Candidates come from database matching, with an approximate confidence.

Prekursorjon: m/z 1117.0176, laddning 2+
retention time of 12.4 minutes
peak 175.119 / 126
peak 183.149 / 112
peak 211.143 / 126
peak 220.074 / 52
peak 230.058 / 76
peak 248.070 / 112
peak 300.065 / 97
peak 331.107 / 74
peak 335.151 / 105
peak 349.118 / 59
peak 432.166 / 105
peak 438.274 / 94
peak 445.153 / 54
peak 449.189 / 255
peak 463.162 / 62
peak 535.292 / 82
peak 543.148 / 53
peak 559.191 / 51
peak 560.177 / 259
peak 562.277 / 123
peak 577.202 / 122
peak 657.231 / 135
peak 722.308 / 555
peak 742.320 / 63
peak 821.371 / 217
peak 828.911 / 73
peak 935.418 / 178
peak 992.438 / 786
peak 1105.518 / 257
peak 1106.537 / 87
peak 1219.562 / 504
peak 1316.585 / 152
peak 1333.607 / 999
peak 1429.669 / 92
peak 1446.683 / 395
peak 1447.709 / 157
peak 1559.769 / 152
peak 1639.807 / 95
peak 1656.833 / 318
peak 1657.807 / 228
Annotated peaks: 175.119: y1 | 335.151: y2 | 449.189: y3 | 562.277: y4 | 722.308: y5 | 821.371: y6 | 935.418: y7 | 992.438: y8 | 1105.518: y9 | 1219.562: y10 | 1333.607: y11 | 1446.683: y12 | 1559.769: y13 | 1656.833: y14 | 828.911: y14^2 | 248.070: b2 | 349.118: b3 | 463.162: b4 | 577.202: b5 | 432.166: y3-17 | 1316.585: y11-17 | 1429.669: y12-17 | 1639.807: y14-17 | 230.058: b2-18 | 331.107: b3-18 | 445.153: b4-18 | 559.191: b5-18 | 560.177: b5-17 | 657.231: b6-17 | 220.074: a2 | 183.149: int(PL-28) | 211.143: int(PL)
Possible peptides:
1. C(cam)STNNPLLNNLGNVC(cam)INC(cam)R	near certain, 99%
PTMs: carbamidomethylation on C1, carbamidomethylation on C15 and carbamidomethylation on C18
Chemical formula: C88H149N31O31S3
Theoretical neutral mass: 2232.0198 Da
Error: +0.4 ppm
Matched intensity: 89%
Backbone bonds with an ion: 17 of 18
Neutral mass: 2232.021 Da

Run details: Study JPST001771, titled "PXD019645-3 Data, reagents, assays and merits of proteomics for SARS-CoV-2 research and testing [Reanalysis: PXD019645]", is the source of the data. Sample details: material: cells. The sample was digested using trypsin. MS/MS acquired on Orbitrap Fusion Lumos.